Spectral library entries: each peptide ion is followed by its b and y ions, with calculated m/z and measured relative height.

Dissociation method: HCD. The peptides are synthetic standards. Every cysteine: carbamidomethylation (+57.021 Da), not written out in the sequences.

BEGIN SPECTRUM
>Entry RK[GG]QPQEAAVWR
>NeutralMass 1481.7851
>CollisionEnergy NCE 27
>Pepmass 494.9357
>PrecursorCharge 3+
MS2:
175.119 = 7 "y1+"
230.637 = 2 "y3++"
264.156 = 15 "b3++"
266.156 = 1 "y4++"
301.674 = 2 "y5++"
312.682 = 16 "b4++"
361.198 = 16 "y2+"
376.712 = 34 "b5++"
399.246 = 7 "b2+"
441.233 = 27 "b6++"
460.267 = 25 "y3+"
476.752 = 18 "b7++"
478.751 = 45 "y8++"
512.270 = 8 "b8++"
527.305 = 100 "b3+"
531.304 = 58 "y4+"
602.341 = 84 "y5+"
731.383 = 98 "y6+"
752.416 = 5 "b5+"
859.442 = 12 "y7+"
881.459 = 3 "b6+"
956.495 = 13 "y8+"
END SPECTRUM

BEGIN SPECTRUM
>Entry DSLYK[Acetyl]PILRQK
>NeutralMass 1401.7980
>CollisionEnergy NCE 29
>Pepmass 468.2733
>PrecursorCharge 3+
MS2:
147.113 = 2 "y1+"
203.066 = 16 "b2+"
316.150 = 2 "b3+"
377.750 = 17 "y6++"
431.272 = 4 "y3+"
462.803 = 45 "y7++"
544.335 = 53 "y8++"
600.877 = 24 "y9++"
644.393 = 3 "y10++"
657.441 = 4 "y5+"
754.493 = 100 "y6+"
924.599 = 5 "y7+"
END SPECTRUM

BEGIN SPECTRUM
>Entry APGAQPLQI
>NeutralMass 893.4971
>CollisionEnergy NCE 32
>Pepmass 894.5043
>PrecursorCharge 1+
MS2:
169.097 = 8 "b2+"
226.119 = 26 "b3+"
260.160 = 49 "y2+"
297.156 = 31 "b4+"
373.245 = 11 "y3+"
425.214 = 94 "b5+"
470.297 = 100 "y4+"
522.267 = 8 "b6+"
598.356 = 8 "y5+"
635.351 = 24 "b7+"
763.410 = 15 "b8+"
823.467 = 12 "y8+"
END SPECTRUM

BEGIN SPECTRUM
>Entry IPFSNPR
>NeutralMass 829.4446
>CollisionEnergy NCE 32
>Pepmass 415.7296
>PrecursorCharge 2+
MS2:
175.119 = 3 "y1+"
211.144 = 5 "b2+"
272.172 = 7 "y2+"
359.188 = 66 "y6++"
386.215 = 5 "y3+"
473.247 = 71 "y4+"
559.287 = 1 "b5+"
620.315 = 100 "y5+"
717.368 = 51 "y6+"
END SPECTRUM

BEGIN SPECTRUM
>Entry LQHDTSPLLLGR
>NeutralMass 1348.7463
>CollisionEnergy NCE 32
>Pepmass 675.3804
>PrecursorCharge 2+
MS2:
175.119 = 4 "y1+"
232.140 = 7 "y2+"
242.150 = 11 "b2+"
345.224 = 7 "y3+"
379.209 = 22 "b3+"
458.309 = 3 "y4+"
494.236 = 4 "b4+"
554.809 = 100 "y10++"
595.283 = 2 "b5+"
618.838 = 3 "y11++"
668.445 = 26 "y6+"
682.315 = 1 "b6+"
755.477 = 19 "y7+"
856.525 = 48 "y8+"
971.552 = 61 "y9+"
1005.536 = 1 "b9+"
1108.611 = 44 "y10+"
END SPECTRUM

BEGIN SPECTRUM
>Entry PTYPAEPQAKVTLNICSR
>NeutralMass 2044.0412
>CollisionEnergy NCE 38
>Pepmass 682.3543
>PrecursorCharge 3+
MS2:
175.119 = 21 "y1+"
199.108 = 65 "b2+"
262.151 = 7 "y2+"
362.171 = 9 "b3+"
422.182 = 14 "y3+"
459.224 = 3 "b4+"
530.261 = 5 "b5+"
535.266 = 12 "y4+"
545.805 = 3 "y9++"
581.324 = 5 "y10++"
645.353 = 3 "y11++"
649.309 = 31 "y5+"
659.304 = 11 "b6+"
693.880 = 53 "y12++"
762.393 = 29 "y6+"
793.920 = 5 "y14++"
842.446 = 25 "y15++"
863.440 = 100 "y7+"
923.978 = 3 "y16++"
962.509 = 90 "y8+"
1090.604 = 44 "y9+"
1161.641 = 51 "y10+"
1289.699 = 12 "y11+"
1386.752 = 58 "y12+"
1515.795 = 3 "y13+"
1586.832 = 4 "y14+"
END SPECTRUM

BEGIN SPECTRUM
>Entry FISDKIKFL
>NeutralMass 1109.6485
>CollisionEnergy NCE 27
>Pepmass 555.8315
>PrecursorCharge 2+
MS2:
132.102 = 5 "y1+"
261.160 = 30 "b2+"
279.170 = 23 "y2+"
348.192 = 3 "b3+"
407.265 = 11 "y3+"
416.750 = 2 "b7++"
425.755 = 19 "y7++"
463.219 = 2 "b4+"
482.297 = 13 "y8++"
490.284 = 24 "b8++"
520.349 = 5 "y4+"
591.314 = 6 "b5+"
648.444 = 6 "y5+"
704.398 = 12 "b6+"
763.471 = 7 "y6+"
832.493 = 22 "b7+"
850.503 = 100 "y7+"
963.587 = 5 "y8+"
979.561 = 3 "b8+"
END SPECTRUM

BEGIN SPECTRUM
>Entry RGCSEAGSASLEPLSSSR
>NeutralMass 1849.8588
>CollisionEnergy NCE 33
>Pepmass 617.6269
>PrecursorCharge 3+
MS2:
175.119 = 3 "y1+"
262.151 = 2 "y2+"
323.680 = 18 "y6++"
331.140 = 3 "b6++"
349.183 = 4 "y3+"
359.650 = 2 "b7++"
374.160 = 2 "b3+"
403.167 = 5 "b8++"
436.215 = 18 "y4+"
438.685 = 2 "b9++"
461.193 = 1 "b4+"
482.201 = 3 "b10++"
549.299 = 10 "y5+"
590.235 = 10 "b5+"
646.352 = 100 "y6+"
661.272 = 8 "b6+"
718.294 = 13 "b7+"
775.394 = 27 "y7+"
805.326 = 13 "b8+"
876.363 = 13 "b9+"
888.479 = 9 "y8+"
963.395 = 19 "b10+"
975.511 = 11 "y9+"
1046.548 = 2 "y10+"
1076.479 = 6 "b11+"
1205.521 = 10 "b12+"
END SPECTRUM

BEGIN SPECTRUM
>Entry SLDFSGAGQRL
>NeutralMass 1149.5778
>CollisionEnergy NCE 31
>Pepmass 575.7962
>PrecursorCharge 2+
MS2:
201.123 = 38 "b2+"
288.203 = 3 "y2+"
316.150 = 59 "b3+"
416.262 = 3 "y3+"
463.219 = 2 "b4+"
473.283 = 26 "y4+"
544.320 = 14 "y5+"
550.251 = 2 "b5+"
601.342 = 64 "y6+"
688.374 = 97 "y7+"
835.442 = 56 "y8+"
950.469 = 100 "y9+"
END SPECTRUM

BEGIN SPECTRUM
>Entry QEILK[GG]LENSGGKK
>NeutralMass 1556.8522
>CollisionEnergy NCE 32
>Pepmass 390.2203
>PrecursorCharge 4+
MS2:
147.113 = 38 "y1+"
195.129 = 10 "y4++"
238.645 = 20 "y5++"
258.108 = 28 "b2+"
275.208 = 11 "y2+"
295.666 = 5 "y6++"
332.229 = 18 "y3+"
360.188 = 9 "y7++"
371.193 = 28 "b3+"
389.251 = 71 "y4+"
416.730 = 38 "y8++"
476.283 = 79 "y5+"
590.326 = 100 "y6+"
719.368 = 70 "y7+"
832.452 = 43 "y8+"
END SPECTRUM